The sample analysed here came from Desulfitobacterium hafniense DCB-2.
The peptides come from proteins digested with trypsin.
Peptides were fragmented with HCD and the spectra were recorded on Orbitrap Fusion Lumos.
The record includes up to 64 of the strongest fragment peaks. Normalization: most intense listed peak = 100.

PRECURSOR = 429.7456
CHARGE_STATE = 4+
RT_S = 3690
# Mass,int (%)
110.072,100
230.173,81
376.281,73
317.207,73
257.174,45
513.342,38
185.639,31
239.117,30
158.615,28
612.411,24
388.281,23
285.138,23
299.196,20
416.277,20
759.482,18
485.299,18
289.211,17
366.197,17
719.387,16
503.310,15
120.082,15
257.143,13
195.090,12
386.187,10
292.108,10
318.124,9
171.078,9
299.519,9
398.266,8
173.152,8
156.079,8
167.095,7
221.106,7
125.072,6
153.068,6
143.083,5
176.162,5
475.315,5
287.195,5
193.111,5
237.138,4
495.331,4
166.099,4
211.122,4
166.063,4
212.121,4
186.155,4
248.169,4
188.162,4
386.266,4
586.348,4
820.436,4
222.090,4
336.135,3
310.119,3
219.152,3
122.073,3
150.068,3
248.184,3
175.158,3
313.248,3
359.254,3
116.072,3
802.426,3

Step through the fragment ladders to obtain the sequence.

The neutral mass of the precursor (m/z 429.7456, 4+) is 1714.953 Da.

y ladder, read from the C-terminal end, beginning with water plus a proton (19.018):
y1 376.281: +357.263 = K(+229.16)
y2 513.342: +137.061 = H
y3 612.411: +99.069 = V
y4 759.482: +147.071 = F
The gap from the last y ion to the whole peptide (MH+) is 956.48, which corresponds to an unresolved gap

The b series goes from the N-terminus, and its starting value is a proton (1.007):
b1 317.207: +316.200 = S with the terminal +229.16
b2 416.277: +99.070 = V
b3 503.310: +87.033 = S
b5 719.387: +216.077 = maybe D + T, or E + S; order not shown
b6 820.436: +101.049 = T

Given the precursor mass, the b ion at 820.436 and the y ion at 759.482 break bonds that are 137.05 apart: H

These steps get as far as (tmt)-SVS[216.077 Da]THFVHK(tmt), leaving the gaps open.

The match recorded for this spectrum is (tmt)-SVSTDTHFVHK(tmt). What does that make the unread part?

216.077 = TD (calculated 216.075)
Whole peptide: calculated 1714.941 Da, measured 1714.953.

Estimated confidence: confident, 99%
Explained peaks:
* 376.281 = y1 +K(tmt)
* 513.342 = y2 +H
* 257.174 = y2 2+
* 612.411 = y3 +V
* 759.482 = y4 +F
* 299.519 = y5 3+ +H
* 317.207 = b1 +(tmt)-S
* 416.277 = b2 +V
* 503.310 = b3 +S
* 719.387 = b5 +TD
* 820.436 = b6 +T
* 359.254 = y1-NH3
* 495.331 = y2-H2O
* 398.266 = b2-H2O
* 485.299 = b3-H2O
* 586.348 = b4-H2O
* 802.426 = b6-H2O
* 289.211 = a1
* 388.281 = a2
* 475.315 = a3
* 211.122 = int TH-CO
* 221.106 = int TH-H2O
* 237.138 = int VH
* 239.117 = int TH
* 257.143 = int HF-CO
* 285.138 = int HF
* 386.187 = int THF
* 110.072 = imm. H
* 120.082 = imm. F
* 230.173 = whole tag